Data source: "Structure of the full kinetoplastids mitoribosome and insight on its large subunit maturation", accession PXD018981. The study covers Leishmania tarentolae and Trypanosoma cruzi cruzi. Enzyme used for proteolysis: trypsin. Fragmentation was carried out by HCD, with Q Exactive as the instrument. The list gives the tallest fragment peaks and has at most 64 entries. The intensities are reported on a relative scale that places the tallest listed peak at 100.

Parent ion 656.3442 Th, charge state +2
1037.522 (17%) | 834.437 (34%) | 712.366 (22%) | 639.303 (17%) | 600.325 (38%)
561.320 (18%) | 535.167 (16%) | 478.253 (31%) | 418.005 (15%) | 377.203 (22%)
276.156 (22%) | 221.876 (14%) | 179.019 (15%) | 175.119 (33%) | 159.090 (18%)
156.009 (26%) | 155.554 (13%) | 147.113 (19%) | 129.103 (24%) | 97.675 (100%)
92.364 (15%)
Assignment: RVSWAPHTTEK
Confidence: 0.99
Mods: none
Formula: C58H90N18O17
Monoisotopic mass: 1310.6731 Da
Error: +0.5 ppm
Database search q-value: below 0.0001
Precursor neutral mass: 1310.674 Da
Annotated peaks: y1 = 147.11, y2 = 276.16, y3 = 377.20, y4 = 478.25, y6 = 712.37, b5 = 600.33, b7 = 834.44, y1-H2O = 129.10, W immonium = 159.09